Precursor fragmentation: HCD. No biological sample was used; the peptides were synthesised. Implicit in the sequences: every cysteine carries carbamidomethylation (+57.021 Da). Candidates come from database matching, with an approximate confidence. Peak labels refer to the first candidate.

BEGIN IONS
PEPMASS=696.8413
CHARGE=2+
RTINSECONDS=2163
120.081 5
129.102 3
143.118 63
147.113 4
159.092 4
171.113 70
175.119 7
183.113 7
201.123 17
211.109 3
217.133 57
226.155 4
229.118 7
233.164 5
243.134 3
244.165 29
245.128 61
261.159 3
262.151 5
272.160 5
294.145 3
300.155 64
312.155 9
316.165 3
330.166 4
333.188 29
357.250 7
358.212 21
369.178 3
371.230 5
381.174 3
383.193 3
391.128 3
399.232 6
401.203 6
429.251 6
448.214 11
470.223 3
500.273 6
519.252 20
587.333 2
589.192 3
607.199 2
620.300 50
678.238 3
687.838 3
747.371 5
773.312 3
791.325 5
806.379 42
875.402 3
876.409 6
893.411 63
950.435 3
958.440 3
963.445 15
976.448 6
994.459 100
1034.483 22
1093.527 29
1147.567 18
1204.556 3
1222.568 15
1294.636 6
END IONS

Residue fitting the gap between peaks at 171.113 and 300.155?
Observed 129.042, residue mass 129.043, matched to glutamate (E).

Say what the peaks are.
175.12 y1
262.15 y2
333.19 y3
448.21 y4
519.25 y5
620.30 y6
806.38 y7
893.41 y8
994.46 y9
1093.53 y10
1222.57 y11
171.11 b2
300.16 b3
500.27 b5
316.17 y3-NH3
875.40 y8-H2O
976.45 y9-H2O
1204.56 y11-H2O
143.12 a2
272.16 a3
687.84 precursor-H2O^2
183.11 int. VT-H2O
201.12 int. VT
211.11 int. EV-H2O
229.12 int. EV
243.13 int. IE
312.16 int. EVT-H2O
330.17 int. EVT
159.09 immonium W

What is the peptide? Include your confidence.
GIEVTSWTADASR
Confidence in the match: confident
Probable second peptide in the scan: PFLASECTELPK [z=2] - y1 147.11, y2 244.17, b2 245.13, y3 357.25, b3 358.21, b4 429.25, y6 747.37, y7 876.41, y8 963.45, y9 1034.48, y10 1147.57, y11 1294.64